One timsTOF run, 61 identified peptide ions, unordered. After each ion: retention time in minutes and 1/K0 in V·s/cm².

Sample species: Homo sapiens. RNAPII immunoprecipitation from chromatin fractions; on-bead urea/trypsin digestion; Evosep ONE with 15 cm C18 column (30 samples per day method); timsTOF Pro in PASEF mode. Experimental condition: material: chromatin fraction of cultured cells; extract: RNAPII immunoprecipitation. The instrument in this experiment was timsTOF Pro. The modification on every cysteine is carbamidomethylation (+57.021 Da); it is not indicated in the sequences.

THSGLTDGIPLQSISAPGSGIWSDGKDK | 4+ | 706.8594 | 30.6 min | 0.980
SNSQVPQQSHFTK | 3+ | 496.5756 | 9.1 min | 0.741
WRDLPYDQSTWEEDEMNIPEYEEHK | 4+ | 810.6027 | 29.9 min | 0.934
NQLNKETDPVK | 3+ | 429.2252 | 8.5 min | 0.725
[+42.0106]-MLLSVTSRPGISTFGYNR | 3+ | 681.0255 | 39.6 min | 0.952
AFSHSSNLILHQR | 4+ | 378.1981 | 13.9 min | 0.728
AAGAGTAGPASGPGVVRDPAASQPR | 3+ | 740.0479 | 14.2 min | 0.869
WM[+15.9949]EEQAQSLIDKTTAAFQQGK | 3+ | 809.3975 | 32.4 min | 0.923
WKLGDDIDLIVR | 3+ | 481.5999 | 34.8 min | 0.769
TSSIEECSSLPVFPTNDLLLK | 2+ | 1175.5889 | 40.6 min | 1.235
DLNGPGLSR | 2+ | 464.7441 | 14.3 min | 0.787
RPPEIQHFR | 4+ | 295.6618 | 10.6 min | 0.647
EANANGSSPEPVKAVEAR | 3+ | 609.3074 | 12.6 min | 0.871
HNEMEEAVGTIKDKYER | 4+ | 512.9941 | 20.3 min | 0.787
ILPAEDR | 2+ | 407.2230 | 10.6 min | 0.745
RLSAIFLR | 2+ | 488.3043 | 23.3 min | 0.846
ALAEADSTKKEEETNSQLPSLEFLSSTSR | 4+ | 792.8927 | 29.0 min | 0.989
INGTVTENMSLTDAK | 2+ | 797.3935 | 20.3 min | 1.027
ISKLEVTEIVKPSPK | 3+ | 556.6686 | 19.6 min | 0.846
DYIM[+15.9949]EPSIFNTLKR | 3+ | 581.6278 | 31.0 min | 0.855
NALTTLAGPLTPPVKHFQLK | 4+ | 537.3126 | 30.5 min | 0.803
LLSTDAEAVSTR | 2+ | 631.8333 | 16.5 min | 0.916
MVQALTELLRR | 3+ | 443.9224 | 30.4 min | 0.751
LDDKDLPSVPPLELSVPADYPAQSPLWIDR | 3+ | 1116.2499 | 42.5 min | 1.070
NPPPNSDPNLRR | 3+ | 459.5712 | 7.9 min | 0.721
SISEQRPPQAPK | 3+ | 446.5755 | 9.5 min | 0.717
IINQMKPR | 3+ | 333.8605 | 8.7 min | 0.673
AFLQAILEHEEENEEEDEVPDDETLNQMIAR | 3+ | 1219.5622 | 40.9 min | 1.091
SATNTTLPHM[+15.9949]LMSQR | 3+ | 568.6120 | 19.1 min | 0.805
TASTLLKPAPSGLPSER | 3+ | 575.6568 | 19.4 min | 0.831
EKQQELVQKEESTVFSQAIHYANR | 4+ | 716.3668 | 28.2 min | 0.967
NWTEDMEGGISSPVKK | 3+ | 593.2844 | 22.2 min | 0.887
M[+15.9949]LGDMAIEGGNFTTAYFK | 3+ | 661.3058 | 35.1 min | 0.918
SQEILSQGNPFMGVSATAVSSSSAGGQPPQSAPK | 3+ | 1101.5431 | 31.5 min | 1.232
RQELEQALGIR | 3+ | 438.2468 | 20.6 min | 0.733
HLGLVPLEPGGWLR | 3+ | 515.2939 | 35.3 min | 0.746
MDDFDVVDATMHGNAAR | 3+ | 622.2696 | 27.0 min | 0.894
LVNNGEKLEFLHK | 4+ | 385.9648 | 18.0 min | 0.712
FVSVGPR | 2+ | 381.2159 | 14.3 min | 0.712
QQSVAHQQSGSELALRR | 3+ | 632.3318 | 10.7 min | 0.892
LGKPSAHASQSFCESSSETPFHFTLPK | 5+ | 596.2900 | 25.9 min | 0.905
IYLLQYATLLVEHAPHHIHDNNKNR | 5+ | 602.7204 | 34.7 min | 0.851
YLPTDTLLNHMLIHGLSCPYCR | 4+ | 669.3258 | 37.7 min | 0.883
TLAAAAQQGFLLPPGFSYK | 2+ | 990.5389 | 38.0 min | 1.149
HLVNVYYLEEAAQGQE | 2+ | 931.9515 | 31.9 min | 1.095
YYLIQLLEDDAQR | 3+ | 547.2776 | 41.9 min | 0.814
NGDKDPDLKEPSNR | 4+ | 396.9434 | 7.2 min | 0.748
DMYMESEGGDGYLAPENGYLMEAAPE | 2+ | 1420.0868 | 40.1 min | 1.320
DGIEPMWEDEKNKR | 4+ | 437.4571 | 17.8 min | 0.729
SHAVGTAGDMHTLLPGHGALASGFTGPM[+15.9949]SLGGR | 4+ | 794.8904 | 26.7 min | 1.031
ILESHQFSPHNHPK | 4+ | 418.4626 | 8.8 min | 0.724
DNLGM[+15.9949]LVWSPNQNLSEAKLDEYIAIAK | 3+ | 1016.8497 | 41.2 min | 1.044
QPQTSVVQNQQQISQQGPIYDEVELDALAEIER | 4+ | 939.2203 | 42.0 min | 0.939
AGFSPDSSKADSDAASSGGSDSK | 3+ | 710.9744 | 10.0 min | 0.859
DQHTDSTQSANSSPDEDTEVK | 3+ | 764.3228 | 8.6 min | 0.860
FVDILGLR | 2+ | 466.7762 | 34.4 min | 0.803
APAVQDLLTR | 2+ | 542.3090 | 25.2 min | 0.849
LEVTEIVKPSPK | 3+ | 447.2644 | 19.9 min | 0.824
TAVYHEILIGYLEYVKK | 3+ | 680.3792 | 34.4 min | 0.912
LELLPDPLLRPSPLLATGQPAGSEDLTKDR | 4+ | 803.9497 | 38.1 min | 1.033
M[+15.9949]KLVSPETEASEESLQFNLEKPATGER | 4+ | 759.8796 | 25.2 min | 0.951